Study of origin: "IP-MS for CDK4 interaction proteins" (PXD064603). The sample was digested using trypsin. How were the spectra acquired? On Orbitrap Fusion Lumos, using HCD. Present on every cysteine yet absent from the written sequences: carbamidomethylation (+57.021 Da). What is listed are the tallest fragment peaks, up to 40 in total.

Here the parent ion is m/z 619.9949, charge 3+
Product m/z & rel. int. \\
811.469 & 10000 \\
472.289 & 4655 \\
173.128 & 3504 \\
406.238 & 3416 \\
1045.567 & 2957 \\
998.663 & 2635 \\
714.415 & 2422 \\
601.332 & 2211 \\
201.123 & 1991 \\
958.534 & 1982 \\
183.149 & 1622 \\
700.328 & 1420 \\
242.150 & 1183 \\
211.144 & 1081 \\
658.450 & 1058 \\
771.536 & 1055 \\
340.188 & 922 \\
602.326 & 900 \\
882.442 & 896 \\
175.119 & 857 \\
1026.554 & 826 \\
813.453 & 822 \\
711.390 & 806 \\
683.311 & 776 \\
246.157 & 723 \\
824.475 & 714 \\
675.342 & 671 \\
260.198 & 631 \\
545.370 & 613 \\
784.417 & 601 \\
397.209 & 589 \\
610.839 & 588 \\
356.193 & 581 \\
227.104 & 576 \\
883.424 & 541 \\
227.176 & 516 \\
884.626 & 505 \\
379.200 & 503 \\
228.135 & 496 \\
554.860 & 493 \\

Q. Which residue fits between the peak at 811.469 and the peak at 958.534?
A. Here the gap is 147.065, a match for phenylalanine (F) with its residue mass of 147.068.

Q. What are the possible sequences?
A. SLAEANNLSFPLEPLSR - 99%

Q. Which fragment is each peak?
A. y1 = 175.12; y4 = 472.29; y5 = 601.33; y6 = 714.42; y7 = 811.47; y7²⁺ = 406.24; y8 = 958.53; y9 = 1045.57; b2 = 201.12; b7 = 700.33; y4-NH3²⁺ = 228.14; b9-NH3 = 883.42; a2 = 173.13; internal PL-CO = 183.15; internal PL = 211.14; internal EP = 227.10; internal PLE = 340.19

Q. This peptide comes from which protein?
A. Cyclin-Y (CCNY, Q8ND76), residues 280 to 296.

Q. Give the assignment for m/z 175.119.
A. The annotation at m/z 175.119 is y1, which stands for the last residue (R), charge 1+.

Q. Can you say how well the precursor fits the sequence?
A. The error is -0.2 ppm relative to the theoretical m/z of 619.9950.